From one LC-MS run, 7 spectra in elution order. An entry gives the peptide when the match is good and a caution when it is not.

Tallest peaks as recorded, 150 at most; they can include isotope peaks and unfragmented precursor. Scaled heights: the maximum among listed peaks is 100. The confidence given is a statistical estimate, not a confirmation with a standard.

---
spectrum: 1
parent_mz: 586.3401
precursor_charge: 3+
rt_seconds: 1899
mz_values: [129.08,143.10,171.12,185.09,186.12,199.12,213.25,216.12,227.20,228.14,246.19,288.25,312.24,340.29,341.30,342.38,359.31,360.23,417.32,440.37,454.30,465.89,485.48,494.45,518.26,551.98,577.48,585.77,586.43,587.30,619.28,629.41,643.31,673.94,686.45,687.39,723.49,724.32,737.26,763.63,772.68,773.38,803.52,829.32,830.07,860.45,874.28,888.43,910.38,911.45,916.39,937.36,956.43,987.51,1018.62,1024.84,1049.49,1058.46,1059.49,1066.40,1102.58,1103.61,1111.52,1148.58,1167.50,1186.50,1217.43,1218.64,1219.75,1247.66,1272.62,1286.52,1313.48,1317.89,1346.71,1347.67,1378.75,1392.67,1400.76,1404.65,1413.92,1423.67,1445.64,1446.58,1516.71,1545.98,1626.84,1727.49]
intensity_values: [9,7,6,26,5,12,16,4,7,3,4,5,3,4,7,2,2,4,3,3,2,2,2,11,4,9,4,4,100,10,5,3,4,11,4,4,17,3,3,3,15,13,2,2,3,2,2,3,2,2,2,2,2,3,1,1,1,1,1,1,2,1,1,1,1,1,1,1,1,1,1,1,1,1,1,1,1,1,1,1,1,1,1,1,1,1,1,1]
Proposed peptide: VLVVEDN[Deamidated]ALLRHHLK
Posterior probability: 99%
PTMs: deamidation on N7
Chemical formula: C79H133N23O22
Theoretical neutral mass: 1755.9996 Da
Explained intensity: 35%
Order taken from the database: L10-H12, H13-K15
Fragment matches:
185.09: a2
723.49: y12++
213.25: b2
772.68: y13++
199.12: y3++
494.45: y8++
673.94: y11++
129.08: y1-H2O
551.98: y9++
312.24: b3
987.51: y8
803.52: y6
454.30: b12+++
829.32: y14++
1102.58: y9
916.39: y7
1217.43: y10
1049.49: b10-H2O
1103.61: y9 M+1
1346.71: y11

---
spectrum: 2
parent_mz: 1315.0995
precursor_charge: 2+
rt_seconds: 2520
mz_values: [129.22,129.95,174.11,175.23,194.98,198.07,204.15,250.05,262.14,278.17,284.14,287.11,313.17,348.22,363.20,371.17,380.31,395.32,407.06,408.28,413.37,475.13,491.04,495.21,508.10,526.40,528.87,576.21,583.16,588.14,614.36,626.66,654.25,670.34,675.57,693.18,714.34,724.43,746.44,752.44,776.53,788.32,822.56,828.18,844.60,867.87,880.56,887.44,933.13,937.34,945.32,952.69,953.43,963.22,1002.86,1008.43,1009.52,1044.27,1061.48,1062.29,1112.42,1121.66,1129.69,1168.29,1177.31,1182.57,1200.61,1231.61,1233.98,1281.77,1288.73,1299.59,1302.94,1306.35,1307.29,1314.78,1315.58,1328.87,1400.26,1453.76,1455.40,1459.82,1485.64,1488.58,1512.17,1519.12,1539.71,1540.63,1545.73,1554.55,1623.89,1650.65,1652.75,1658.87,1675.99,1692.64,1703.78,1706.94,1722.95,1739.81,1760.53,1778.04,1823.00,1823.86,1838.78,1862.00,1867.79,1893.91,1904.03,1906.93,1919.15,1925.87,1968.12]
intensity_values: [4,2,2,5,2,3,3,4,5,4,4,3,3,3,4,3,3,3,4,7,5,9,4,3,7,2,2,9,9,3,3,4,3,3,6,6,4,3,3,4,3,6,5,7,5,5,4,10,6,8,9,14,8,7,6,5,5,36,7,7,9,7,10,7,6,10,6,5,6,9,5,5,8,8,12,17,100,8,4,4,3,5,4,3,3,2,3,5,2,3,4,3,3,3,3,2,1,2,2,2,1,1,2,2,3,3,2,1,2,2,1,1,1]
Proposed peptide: NYETPDAVEASQKGSN[Deamidated]DFVTNVDK
Posterior probability: 50%
Lower-ranked matches: NYETPDAVEASQ[Deamidated]KGSNDFVTNVDK, probability 45%
Fragment matches (best match):
475.13: y4
576.21: y5
937.34: y8
1061.48: y20++
508.10: b4
1177.31: b11
822.56: y7
262.14: y2
278.17: b2
491.04: b4-NH3
250.05: a2
407.06: b3
1838.78: y17
1539.71: y14
588.14: b5-NH3
1692.64: b16
129.95: y1-NH3
1739.81: y16

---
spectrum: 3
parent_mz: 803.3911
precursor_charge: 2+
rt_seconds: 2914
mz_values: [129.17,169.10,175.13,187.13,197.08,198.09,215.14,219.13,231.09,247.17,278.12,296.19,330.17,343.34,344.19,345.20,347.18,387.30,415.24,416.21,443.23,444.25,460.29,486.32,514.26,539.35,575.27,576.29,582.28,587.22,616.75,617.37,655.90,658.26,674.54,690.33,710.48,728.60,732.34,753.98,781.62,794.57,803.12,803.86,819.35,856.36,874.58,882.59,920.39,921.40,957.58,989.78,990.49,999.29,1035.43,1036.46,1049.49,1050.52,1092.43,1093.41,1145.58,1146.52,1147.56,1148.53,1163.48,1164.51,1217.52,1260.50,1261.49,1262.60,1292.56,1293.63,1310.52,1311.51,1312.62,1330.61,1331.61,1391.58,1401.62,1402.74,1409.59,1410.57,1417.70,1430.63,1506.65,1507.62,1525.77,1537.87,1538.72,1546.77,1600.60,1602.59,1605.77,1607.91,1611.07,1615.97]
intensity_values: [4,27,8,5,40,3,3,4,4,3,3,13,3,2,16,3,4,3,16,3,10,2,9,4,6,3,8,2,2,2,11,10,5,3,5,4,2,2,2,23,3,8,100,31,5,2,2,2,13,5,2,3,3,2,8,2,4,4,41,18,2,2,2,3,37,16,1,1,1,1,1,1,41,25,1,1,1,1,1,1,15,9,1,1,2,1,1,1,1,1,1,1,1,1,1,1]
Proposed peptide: VPVFAGDTEDD[Methyl]VTAR
Posterior probability: 85%
PTMs: methylation on D11
Chemical formula: C69H108N18O26
Theoretical neutral mass: 1604.7682 Da
Explained intensity: 61%
Order taken from the database: D11-V12, T13-A14
Fragment matches:
1310.52: y12
1092.43: y10
197.08: b2
1163.48: y11
169.10: a2
1311.51: y12 M+1
753.98: y14++
1093.41: y10 M+1
415.24: a4
1164.51: y11 M+1
1409.59: y13
920.39: y8
296.19: b3
443.23: b4
1410.57: y13 M+1
1035.43: y9
575.27: y5
175.13: y1
794.57: precursor-H2O++
514.26: b5
819.35: y7
655.90: y12++
921.40: y8 M+1
347.18: y3
486.32: a5
690.33: y6
278.12: b3-H2O
330.17: y3-NH3
658.26: a7
1036.46: y9 M+1
444.25: b4 M+1
1506.65: y14
1145.58: y11-H2O
576.29: y5 M+1
582.28: y11++
1292.56: y12-H2O
1507.62: y14 M+1
1293.63: y12-H2O M+1
1391.58: y13-H2O

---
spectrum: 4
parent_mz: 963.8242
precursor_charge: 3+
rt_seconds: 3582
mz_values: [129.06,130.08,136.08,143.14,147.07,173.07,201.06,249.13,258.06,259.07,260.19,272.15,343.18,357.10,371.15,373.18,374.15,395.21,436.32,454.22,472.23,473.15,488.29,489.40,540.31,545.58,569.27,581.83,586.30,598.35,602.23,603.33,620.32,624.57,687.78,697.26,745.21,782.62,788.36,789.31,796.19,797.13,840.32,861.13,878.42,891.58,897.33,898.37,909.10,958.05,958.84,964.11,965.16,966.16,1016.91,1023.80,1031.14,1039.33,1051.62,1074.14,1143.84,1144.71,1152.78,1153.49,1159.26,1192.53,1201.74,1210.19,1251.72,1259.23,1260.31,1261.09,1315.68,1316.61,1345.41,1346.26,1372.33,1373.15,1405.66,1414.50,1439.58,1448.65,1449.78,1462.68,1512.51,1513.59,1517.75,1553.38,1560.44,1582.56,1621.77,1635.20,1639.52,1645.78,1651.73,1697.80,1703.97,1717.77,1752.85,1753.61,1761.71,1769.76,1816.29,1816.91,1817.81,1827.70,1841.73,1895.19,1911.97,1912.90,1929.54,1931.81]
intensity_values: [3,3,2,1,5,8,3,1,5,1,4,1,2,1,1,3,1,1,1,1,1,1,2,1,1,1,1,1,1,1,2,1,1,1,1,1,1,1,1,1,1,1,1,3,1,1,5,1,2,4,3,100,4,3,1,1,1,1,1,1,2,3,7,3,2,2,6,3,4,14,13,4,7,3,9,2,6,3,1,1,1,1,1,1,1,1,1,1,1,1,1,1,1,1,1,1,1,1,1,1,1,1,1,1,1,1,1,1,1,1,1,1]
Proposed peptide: SLGITNPEEIDRYSLRQEAN[Deamidated]NDILK
Posterior probability: 55%
Lower-ranked matches: SLGITNPEEIDRYSLRQEANN[Deamidated]DILK, probability 40%
Fragment matches (best match):
1259.23: b22++
1345.41: y23++
173.07: a2
1152.78: y19++
1315.68: b23++
1201.74: b21++
1372.33: b24++
897.33: y23+++
147.07: y1
258.06: b3
958.05: precursor-H2O+++
260.19: y2
129.06: y1-H2O
201.06: b2
1144.71: b20++
373.18: y3
861.13: y14++
343.18: a4
488.29: y4
602.23: y5
1192.53: b21-H2O++
136.08: Y immonium
371.15: b4
1051.62: b18++
603.33: y5 M+1
472.23: b5
878.42: y22+++
569.27: b6-NH3
374.15: y3 M+1
489.40: y4 M+1
586.30: b6
454.22: b5-H2O

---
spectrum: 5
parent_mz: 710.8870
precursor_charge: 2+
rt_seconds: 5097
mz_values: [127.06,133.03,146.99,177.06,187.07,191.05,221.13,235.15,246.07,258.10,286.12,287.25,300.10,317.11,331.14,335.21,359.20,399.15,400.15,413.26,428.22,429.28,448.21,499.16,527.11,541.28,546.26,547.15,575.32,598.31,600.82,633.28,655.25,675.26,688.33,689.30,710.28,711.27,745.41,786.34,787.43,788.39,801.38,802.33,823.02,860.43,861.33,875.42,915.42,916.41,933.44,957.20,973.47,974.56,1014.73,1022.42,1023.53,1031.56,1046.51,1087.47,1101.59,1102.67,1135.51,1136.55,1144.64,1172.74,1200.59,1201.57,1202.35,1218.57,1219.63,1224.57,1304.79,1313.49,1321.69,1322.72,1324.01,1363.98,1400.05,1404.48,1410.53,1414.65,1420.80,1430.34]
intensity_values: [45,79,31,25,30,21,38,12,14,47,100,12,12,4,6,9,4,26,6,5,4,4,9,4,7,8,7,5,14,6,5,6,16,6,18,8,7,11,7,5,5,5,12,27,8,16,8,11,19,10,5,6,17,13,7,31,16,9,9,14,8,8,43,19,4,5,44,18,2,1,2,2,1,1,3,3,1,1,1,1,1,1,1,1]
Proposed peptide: VWIFKGEILGGMA
Posterior probability: 99%
PTMs: none
Chemical formula: C68H105N15O16S
Theoretical neutral mass: 1419.7584 Da
Explained intensity: 45%
Specificity: one end was not made by the enzyme
Order taken from the database: K5-E7, M12-A13
Fragment matches:
286.12: b2
258.10: a2
1200.59: b11
1135.51: y11
221.13: y2
1022.42: y10
399.15: b3
1136.55: y11 M+1
1201.57: b11 M+1
973.47: b8
1023.53: y10 M+1
860.43: b7
974.56: b8 M+1
875.42: y9
448.21: y5
335.21: y4
861.33: b7 M+1
546.26: b4
400.15: b3 M+1
600.82: b11++
317.11: y4-H2O
1321.69: y12
1322.72: y12 M+1

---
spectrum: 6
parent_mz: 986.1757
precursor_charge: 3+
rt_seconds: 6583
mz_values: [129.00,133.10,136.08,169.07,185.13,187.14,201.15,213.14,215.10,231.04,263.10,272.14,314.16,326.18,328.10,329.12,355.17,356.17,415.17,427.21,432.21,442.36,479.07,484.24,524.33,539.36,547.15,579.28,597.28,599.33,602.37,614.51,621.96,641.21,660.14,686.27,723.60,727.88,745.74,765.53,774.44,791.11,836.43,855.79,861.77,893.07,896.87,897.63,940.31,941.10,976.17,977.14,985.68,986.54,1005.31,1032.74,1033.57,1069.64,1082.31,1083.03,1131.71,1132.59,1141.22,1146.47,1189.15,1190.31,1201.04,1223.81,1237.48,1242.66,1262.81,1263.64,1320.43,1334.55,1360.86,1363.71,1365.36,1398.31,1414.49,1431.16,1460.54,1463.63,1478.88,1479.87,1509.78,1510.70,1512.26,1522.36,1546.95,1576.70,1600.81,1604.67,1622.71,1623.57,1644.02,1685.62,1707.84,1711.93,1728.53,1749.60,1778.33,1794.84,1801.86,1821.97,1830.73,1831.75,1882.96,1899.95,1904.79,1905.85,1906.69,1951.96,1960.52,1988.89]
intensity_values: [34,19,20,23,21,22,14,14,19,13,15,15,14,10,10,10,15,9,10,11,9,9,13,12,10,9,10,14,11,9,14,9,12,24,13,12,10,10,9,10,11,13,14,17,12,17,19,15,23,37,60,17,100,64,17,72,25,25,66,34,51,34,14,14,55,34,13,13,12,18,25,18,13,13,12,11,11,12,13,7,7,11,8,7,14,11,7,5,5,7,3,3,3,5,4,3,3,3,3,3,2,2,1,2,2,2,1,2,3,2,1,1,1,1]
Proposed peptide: GEMNFDVVIASPDAMRVVGQLGQVLGPR picked at isotope +1
Posterior probability: 90%
PTMs: none
Chemical formula: C128H211N37O39S2
Theoretical neutral mass: 2954.5106 Da
Explained intensity: 34%
Order taken from the database: G1-E2, M3-N4, P12-D13, M15-G19, Q20-V24, L25-G26, P27-R28
Fragment matches:
1032.74: y20++
1082.31: y21++
976.17: y19++
1189.15: y23++
1131.71: y22++
1262.81: y24++
169.07: b2-H2O
940.31: y18++
187.14: b2
896.87: y17++
1242.66: b12-H2O
1005.31: b9
272.14: y2
1509.78: y14
579.28: b5
1146.47: b11-NH3
791.11: y15++
484.24: y9++
1360.86: y13-H2O
1510.70: y14 M+1
524.33: y5-NH3
415.17: b4-NH3
432.21: b4
442.36: y4
1988.89: b19

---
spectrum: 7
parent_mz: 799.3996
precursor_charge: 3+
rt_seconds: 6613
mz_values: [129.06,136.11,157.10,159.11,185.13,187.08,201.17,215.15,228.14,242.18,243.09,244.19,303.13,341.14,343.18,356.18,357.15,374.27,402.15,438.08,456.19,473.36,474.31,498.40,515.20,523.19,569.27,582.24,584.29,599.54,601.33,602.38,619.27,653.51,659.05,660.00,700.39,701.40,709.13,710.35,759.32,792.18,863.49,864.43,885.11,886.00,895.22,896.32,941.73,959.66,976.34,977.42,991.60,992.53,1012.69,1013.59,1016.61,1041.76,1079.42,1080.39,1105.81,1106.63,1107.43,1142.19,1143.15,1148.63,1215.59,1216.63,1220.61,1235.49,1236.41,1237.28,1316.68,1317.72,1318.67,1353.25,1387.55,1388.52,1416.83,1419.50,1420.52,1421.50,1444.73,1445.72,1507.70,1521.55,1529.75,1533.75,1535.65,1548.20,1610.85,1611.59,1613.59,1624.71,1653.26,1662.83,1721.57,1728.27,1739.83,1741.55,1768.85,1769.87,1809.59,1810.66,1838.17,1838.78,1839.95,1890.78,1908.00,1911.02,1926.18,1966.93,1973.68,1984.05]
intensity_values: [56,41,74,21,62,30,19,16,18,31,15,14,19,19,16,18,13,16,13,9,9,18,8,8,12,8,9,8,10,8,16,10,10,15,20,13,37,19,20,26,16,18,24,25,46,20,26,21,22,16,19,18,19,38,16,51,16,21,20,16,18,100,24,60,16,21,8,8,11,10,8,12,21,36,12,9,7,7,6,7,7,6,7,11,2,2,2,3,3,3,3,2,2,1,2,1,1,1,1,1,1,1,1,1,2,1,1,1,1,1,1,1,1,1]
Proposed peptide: LAGEGEAGEHGAPAGDLYVQ[Deamidated]VQVK
Posterior probability: 45%
Fragment matches:
1106.63: y22++
157.10: a2
185.13: b2
1142.19: y23++
129.06: y1-H2O
1013.59: y20++
885.11: y17++
136.11: Y immonium
1317.72: y12
242.18: b3
710.35: b16++
864.43: y7
1079.42: b12
792.18: y15++
473.36: y4
228.14: y2-H2O
356.18: y3-H2O
343.18: a4 or b8++
1080.39: b12 M+1
374.27: y3
1318.67: y12 M+1
1220.61: y11
1445.72: y14
602.38: y5
584.29: y5-H2O or y17-H2O+++
456.19: y4-NH3
1419.50: b16
1420.52: b16 M+1
1768.85: y17
1769.87: y17 M+1
1839.95: y18

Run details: Proteins were cut into peptides with trypsin. Instrument: Orbitrap Fusion; fragmentation: HCD. Fragments were measured at unit resolution, so match them within 0.5 m/z.